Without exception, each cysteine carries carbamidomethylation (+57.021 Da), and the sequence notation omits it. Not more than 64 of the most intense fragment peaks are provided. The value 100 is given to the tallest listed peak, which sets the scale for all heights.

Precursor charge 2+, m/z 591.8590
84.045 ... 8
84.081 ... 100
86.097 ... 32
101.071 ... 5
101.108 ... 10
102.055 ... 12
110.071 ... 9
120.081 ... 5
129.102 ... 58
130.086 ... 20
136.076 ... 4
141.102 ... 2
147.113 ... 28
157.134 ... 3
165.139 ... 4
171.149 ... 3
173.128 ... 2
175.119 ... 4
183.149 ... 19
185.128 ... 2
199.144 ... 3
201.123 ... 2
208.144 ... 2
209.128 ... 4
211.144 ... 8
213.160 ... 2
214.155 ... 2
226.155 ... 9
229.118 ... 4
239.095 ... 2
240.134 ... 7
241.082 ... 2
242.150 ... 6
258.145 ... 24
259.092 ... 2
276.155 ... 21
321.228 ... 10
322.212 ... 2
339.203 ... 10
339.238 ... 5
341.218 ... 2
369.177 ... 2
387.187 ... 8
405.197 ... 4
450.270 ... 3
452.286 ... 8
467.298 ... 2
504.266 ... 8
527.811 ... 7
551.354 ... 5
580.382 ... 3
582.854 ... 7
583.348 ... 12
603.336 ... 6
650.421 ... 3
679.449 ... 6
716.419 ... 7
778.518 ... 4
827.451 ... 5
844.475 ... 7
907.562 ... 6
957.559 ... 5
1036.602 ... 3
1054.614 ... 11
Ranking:
* KPIQLVVEEK (99%)
Elemental formula: C54H95N13O16 | Precursor error: +1.2 ppm | Explained intensity: 92% | Organism: Aliivibrio salmonicida | Observed mass: 1181.703 Da
Peak labels:
84.045 ... 8 = imm E-H2O
84.081 ... 100 = imm K-NH3
86.097 ... 32 = imm L/I
101.071 ... 5 = imm Q
101.108 ... 10 = a1
102.055 ... 12 = imm E
110.071 ... 9 = none
120.081 ... 5 = none
129.102 ... 58 = y1-H2O
130.086 ... 20 = y1-NH3
136.076 ... 4 = none
141.102 ... 2 = none
147.113 ... 28 = y1
157.134 ... 3 = none
165.139 ... 4 = none
171.149 ... 3 = int. VV-CO
173.128 ... 2 = none
175.119 ... 4 = none
183.149 ... 19 = int. PI-CO
185.128 ... 2 = none
199.144 ... 3 = int. VV
201.123 ... 2 = int. VE-CO
208.144 ... 2 = b2-H2O
209.128 ... 4 = b2-NH3
211.144 ... 8 = int. PI
213.160 ... 2 = int. LV
214.155 ... 2 = int. IQ-CO
226.155 ... 9 = b2
229.118 ... 4 = int. VE
239.095 ... 2 = none
240.134 ... 7 = none
241.082 ... 2 = int. EE-H2O
242.150 ... 6 = int. IQ
258.145 ... 24 = y2-H2O
259.092 ... 2 = int. EE
276.155 ... 21 = y2
321.228 ... 10 = b3-H2O
322.212 ... 2 = b3-NH3
339.203 ... 10 = int. PIQ
339.238 ... 5 = b3
341.218 ... 2 = int. QLV
369.177 ... 2 = none
387.187 ... 8 = y3-H2O
405.197 ... 4 = y3
450.270 ... 3 = b4-NH3
452.286 ... 8 = int. PIQL
467.298 ... 2 = b4
504.266 ... 8 = y4
527.811 ... 7 = y9 2+
551.354 ... 5 = int. PIQLV
580.382 ... 3 = b5
582.854 ... 7 = p-H2O 2+
583.348 ... 12 = p-NH3 2+
603.336 ... 6 = y5
650.421 ... 3 = int. PIQLVV
679.449 ... 6 = b6
716.419 ... 7 = y6
778.518 ... 4 = b7
827.451 ... 5 = y7-NH3
844.475 ... 7 = y7
907.562 ... 6 = b8
957.559 ... 5 = y8
1036.602 ... 3 = b9
1054.614 ... 11 = y9

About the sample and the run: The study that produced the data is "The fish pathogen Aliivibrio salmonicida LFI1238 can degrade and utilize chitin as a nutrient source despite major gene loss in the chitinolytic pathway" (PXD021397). The sample is from Aliivibrio salmonicida LFI1238. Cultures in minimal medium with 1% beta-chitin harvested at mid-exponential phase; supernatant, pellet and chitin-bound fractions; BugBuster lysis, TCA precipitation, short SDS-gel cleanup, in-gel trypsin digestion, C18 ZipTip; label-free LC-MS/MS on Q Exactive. Conditions of this sample: strain: LFI1238; medium: minimal medium with 1% beta-chitin as sole carbon source; time: mid-exponential phase. The digest was prepared with trypsin. Spectra were recorded on Q Exactive using HCD fragmentation.